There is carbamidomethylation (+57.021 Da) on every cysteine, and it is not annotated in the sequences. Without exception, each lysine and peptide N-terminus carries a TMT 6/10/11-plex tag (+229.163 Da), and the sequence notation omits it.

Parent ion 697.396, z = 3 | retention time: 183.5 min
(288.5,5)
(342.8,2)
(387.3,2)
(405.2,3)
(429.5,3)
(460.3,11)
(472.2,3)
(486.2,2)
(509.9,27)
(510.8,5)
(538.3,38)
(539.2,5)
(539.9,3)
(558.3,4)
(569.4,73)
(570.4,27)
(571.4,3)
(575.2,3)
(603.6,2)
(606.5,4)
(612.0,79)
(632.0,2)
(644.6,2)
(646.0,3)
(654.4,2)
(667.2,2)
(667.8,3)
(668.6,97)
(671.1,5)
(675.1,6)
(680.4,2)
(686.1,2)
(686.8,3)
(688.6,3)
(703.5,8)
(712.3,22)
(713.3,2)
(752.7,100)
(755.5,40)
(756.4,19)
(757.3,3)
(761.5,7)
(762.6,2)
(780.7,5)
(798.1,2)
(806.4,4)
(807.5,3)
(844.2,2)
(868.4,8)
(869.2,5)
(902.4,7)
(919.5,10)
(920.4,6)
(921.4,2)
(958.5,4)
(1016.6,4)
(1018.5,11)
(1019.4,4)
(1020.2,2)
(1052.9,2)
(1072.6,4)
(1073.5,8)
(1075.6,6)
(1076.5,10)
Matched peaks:
b6++	460.3
b7++	509.9
b8++	538.3
y5	569.4
y5 iso1	570.4
b9++	612.0
b10++ or y6	668.6
b11++	712.3
b12-H2O++	752.7
y7	755.5
y7 iso1	756.4
b12++	761.5
b5	806.4
b6	919.5
b6 iso1	920.4
b16++	958.5
b7	1018.5
b7 iso1	1019.4
y10	1072.6
b8	1075.6
Peptide: ACVDMLVGFLSVPAILR
Match confidence: confident
Modified residues: only the fixed ones
Molecular formula: C92[13C]4H161N22[15N]O24S2
Share of listed intensity explained: 78%
Bond coverage: 9 of 16
Protein's organism: Paratrimastix pyriformis
Measured neutral mass: 2089.166 Da
Stretches of unproven order: A1-M5, P13-L16

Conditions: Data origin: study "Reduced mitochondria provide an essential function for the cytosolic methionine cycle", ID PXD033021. The material is from Paratrimastix pyriformis. Experimental condition: material: cells; tmt channels: differential centrifugation subcellular fractions (LOPIT). Peptides were generated by digestion with trypsin. The instrument was Orbitrap Fusion, and the fragmentation method was CID. Fragment masses are of low resolution, good to about 0.5 m/z.